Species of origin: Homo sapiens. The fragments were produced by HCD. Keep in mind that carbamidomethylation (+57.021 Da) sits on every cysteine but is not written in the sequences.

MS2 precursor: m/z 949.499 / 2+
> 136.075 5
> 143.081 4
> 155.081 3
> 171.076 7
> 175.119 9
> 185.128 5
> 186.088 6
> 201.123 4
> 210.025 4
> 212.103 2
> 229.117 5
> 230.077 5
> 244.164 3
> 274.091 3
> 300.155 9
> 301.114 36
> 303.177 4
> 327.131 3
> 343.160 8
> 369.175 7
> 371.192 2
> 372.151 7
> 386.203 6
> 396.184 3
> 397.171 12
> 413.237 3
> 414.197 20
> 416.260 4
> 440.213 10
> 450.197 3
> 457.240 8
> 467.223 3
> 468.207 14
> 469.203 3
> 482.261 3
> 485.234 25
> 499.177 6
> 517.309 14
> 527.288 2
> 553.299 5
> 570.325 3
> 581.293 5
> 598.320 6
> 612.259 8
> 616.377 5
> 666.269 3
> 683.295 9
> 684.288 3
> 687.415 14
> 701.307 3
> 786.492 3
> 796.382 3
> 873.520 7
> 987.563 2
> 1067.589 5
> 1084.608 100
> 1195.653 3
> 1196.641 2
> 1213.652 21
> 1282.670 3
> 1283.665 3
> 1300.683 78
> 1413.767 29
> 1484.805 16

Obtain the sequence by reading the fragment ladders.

The precursor ion at m/z 949.499 carries charge 2+, so its neutral mass is 1896.983 Da.

From a start of water plus a proton (19.018), the y ions read from the C-terminal end:
y1 175.119: +156.101 = R
y2 303.177: +128.058 = Q
y3 416.260: +113.083 = L/I
y4 517.309: +101.049 = T
y5 616.377: +99.068 = V
y6 687.415: +71.038 = A
y8 873.520: +186.105 = possibly S + V (order not shown)
y9 987.563: +114.043 = N
y10 1084.608: +97.045 = P
y11 1213.652: +129.044 = E
y12 1300.683: +87.031 = S
y13 1413.767: +113.084 = L/I
y14 1484.805: +71.038 = A
Gap from the last y ion to MH+: 413.19 = a gap, not read here

For the b series, read from the N-terminus and start from a proton (1.007):
b2 186.088: +185.081 = possibly A + N, or G + Q (order not shown)
b3 301.114: +115.026 = D
b4 414.197: +113.083 = L/I
b5 485.234: +71.037 = A
b6 598.320: +113.086 = L/I

Reading, N- to C-terminus: <185.081>DLALSEPN<186.105>AVTLQR (unresolved stretches are given as masses). Leu and Ile weigh the same, so both are written L.

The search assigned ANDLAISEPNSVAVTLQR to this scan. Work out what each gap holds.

AN weighs 185.080, for the gap of 185.081.
SV weighs 186.100, for the gap of 186.105.
Peptide mass: 1896.991 Da (calculated).

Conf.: near certain
Ions assigned: 1084.608 (y10+); 1300.683 (y12+); 301.114 (b3+); 1413.767 (y13+); 485.234 (b5+); 1213.652 (y11+); 414.197 (b4+); 1484.805 (y14+); 468.207 (b5-NH3+); 517.309 (y4+); 687.415 (y6+); 397.171 (b4-NH3+); 300.155 (internal-DLA); 175.119 (y1+); 457.240 (a5+); 343.160 (internal-NDL); 873.520 (y8+); 598.320 (b6+); 186.088 (b2+); 386.203 (a4+); 616.377 (y5+); 185.128 (internal-LA); 581.293 (b6-NH3+); 230.077 (internal-ND); 1067.589 (y10-NH3+); 229.117 (internal-DL); 416.260 (y3+); 201.123 (internal-IS); 303.177 (y2+); 1283.665 (y12-NH3+); 1282.670 (y12-H2O+); 467.223 (b5-H2O+); 396.184 (b4-H2O+); 570.325 (a6+); 796.382 (b8-H2O+); 413.237 (internal-DLAI); 987.563 (y9+); 212.103 (internal-PN)